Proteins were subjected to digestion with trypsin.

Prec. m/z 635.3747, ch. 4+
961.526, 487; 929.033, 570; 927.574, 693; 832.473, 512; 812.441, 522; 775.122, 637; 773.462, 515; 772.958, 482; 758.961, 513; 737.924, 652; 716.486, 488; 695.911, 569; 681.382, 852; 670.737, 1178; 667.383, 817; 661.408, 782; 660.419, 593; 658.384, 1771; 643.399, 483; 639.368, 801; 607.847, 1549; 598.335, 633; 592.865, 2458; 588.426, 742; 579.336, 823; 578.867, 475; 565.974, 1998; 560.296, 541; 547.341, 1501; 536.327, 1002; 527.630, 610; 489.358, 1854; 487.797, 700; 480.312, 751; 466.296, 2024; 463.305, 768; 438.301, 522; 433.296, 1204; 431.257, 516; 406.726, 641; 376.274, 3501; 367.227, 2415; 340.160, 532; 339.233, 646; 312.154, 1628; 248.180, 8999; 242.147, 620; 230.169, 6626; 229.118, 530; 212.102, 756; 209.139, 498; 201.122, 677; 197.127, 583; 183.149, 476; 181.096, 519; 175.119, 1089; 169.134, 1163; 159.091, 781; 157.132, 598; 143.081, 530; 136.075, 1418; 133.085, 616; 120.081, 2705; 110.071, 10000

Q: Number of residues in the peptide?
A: Its length is 18 residues.

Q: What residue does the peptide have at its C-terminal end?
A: K (lysine).

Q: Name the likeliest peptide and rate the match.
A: (tmt)-RVELITTDGFLHPNQVLK(tmt) 99%

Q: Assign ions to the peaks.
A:
* 110.071 = imm H
* 230.169 = cleaved tag
* 376.274 = y1
* 120.081 = imm F
* 489.358 = y2
* 607.847 = b9(2+)
* 681.382 = b10(2+)
* 579.336 = b8(2+)
* 588.426 = y3
* 927.574 = y6
* 737.924 = b11(2+)
* 340.160 = int PNQ
* 716.486 = y4

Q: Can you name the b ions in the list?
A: b8, b9, b10 and b11.